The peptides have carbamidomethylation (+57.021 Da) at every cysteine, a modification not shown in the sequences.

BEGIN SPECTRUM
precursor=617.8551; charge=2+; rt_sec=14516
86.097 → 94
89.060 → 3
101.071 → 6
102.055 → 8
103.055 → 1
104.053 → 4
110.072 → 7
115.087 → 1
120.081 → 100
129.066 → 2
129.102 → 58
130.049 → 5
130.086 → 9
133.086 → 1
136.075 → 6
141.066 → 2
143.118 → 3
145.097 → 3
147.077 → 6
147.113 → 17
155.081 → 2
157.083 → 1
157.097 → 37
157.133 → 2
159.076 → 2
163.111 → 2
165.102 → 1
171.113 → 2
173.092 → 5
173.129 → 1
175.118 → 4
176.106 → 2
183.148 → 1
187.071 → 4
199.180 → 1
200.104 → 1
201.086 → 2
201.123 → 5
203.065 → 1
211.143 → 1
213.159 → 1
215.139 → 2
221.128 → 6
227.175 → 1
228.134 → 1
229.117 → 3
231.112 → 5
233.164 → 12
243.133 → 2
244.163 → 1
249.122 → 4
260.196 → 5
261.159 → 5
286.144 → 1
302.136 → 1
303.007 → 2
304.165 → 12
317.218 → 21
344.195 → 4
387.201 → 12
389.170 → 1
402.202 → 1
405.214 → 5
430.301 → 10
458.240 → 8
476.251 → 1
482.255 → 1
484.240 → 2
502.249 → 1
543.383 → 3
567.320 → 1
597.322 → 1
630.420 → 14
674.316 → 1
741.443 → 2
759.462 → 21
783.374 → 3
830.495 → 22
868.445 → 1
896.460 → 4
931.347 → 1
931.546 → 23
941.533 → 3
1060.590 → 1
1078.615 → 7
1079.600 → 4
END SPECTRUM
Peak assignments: 120.081 F immonium; 86.097 L/I immonium; 129.102 a1; 157.097 b1; 931.546 y9; 830.495 y8; 317.218 y3; 759.462 y7; 147.113 y1; 630.420 y6; 387.201 b3-H2O; 304.165 b2; 430.301 y4; 130.086 y1-NH3; 458.240 b4-H2O; 102.055 E immonium; 1078.615 y10; 221.128 int FT-CO; 405.214 b3; 173.092 int TA; 201.123 int SL; 260.196 y2; 231.112 int FT-H2O; 249.122 int FT; 143.118 int IG-CO; 145.097 int TA-CO; 543.383 y5; 201.086 int AE; 171.113 int IG; 741.443 y7-H2O; 155.081 int TA-H2O; 476.251 b4; 389.170 int TAES; 199.180 int LI-CO; 227.175 int LI; 302.136 int TAE; 674.316 b6-H2O; 173.129 int SL-CO
Proposed sequence: (+43.01)-LFTAESLIGLK
Chance of being right: 99%
Runners-up: -
Modified residues: carbamylation on the N-terminus | Theoretical neutral mass: 1233.6969 Da | Precursor mass error: -1.0 ppm | Intensity explained: 81% | Cleavages seen: 10 of 10 | Protein's organism: Homo sapiens

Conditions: Sample origin: Homo sapiens. Sample details: material: cell line; strain: JHOS2. Cleaved with trypsin. Peptide fragmentation: HCD.